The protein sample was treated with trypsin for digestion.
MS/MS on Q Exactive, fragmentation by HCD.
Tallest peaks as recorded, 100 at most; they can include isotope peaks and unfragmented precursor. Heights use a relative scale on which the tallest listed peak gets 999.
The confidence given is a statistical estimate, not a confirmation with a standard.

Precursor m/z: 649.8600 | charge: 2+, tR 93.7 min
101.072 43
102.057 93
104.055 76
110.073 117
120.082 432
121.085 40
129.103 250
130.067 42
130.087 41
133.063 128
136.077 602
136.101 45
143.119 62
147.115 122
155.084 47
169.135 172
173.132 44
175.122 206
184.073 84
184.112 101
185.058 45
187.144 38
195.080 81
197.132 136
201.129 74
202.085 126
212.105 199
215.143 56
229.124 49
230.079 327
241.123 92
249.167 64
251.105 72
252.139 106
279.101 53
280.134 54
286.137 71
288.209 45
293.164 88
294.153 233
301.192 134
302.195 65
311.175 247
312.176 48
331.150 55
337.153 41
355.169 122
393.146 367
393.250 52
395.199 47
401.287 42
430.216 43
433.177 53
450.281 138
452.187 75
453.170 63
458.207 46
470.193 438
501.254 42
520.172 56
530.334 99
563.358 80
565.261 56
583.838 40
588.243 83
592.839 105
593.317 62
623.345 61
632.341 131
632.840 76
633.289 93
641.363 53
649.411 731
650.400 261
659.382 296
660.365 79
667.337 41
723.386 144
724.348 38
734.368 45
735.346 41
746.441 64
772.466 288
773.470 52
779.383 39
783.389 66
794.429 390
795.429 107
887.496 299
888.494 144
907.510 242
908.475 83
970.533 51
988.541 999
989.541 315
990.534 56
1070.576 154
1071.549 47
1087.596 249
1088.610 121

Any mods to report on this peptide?
No reportable modification.

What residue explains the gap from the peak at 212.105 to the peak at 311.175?
Taking the difference yields 99.070, in agreement with valine (V), residue mass 99.068.

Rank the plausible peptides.
NPVTDIEEIIR
Estimated probability: 99%

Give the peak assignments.
mz,ion
988.541,y8
989.541,y8 iso1
887.496,y7
659.382,y5
772.466,y6
1087.596,y9
311.175,b3
294.153,b3-NH3
175.122,y1
212.105,b2
1070.576,y9-NH3
888.494,y7 iso1
592.839,y10^2
184.112,a2
530.334,y4
102.057,E immonium
293.164,b3-H2O
195.080,b2-NH3
641.363,y5-H2O
773.470,y6 iso1
970.533,y8-H2O
312.176,b3 iso1
395.199,b4-NH3
288.209,y2
401.287,y3
583.838,y10-H2O^2

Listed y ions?
y1, y2, y3, y4, y5, y6, y7, y8, y9 and y10.

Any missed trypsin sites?
The peptide contains none.